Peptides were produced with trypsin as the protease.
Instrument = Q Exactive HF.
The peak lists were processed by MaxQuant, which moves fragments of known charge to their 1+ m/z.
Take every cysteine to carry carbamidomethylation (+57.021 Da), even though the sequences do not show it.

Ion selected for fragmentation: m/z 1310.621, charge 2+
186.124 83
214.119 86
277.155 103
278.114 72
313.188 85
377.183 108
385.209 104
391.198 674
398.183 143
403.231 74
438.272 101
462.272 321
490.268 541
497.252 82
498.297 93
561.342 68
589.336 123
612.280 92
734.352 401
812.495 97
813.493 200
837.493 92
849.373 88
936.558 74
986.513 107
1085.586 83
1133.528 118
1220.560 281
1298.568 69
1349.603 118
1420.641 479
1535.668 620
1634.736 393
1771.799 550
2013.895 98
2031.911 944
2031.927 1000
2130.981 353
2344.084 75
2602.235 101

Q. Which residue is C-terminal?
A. Arginine, written R.

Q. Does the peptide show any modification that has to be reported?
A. No, none to report.

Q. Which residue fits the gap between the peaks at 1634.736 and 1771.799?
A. It works out to 137.063, which fits histidine (H) (residue mass 137.059).

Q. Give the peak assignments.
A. 403.231 y3 | 734.352 y6 | 849.373 y7 | 1133.528 y10 | 1220.560 y11 | 1349.603 y12 | 1420.641 y13 | 1535.668 y14 | 1634.736 y15 | 1771.799 y16 | 2031.911 y18 | 2130.981 y19 | 2344.084 y21 | 277.155 b2 | 391.198 b3 | 490.268 b4 | 589.336 b5 | 986.513 b8 | 1085.586 b9 | 2013.895 y18-H2O | 462.272 a4 | 561.342 a5 | 186.124 int. NV-CO | 214.119 int. NV | 278.114 int. YN | 313.188 int. NVV | 377.183 int. YNV | 398.183 int. PYH | 497.252 int. VPYH | 612.280 int. PYHVD

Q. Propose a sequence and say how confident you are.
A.
1. LYNVVPYHVDAESGQVDMAEVER [0.99]

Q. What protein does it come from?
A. Serine hydroxymethyltransferase (glyA1, A0ABY3YXY0), residues 139 to 161.

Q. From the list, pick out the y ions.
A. y3, y6, y7, y10, y11, y12, y13, y14, y15, y16, y18, y19 and y21.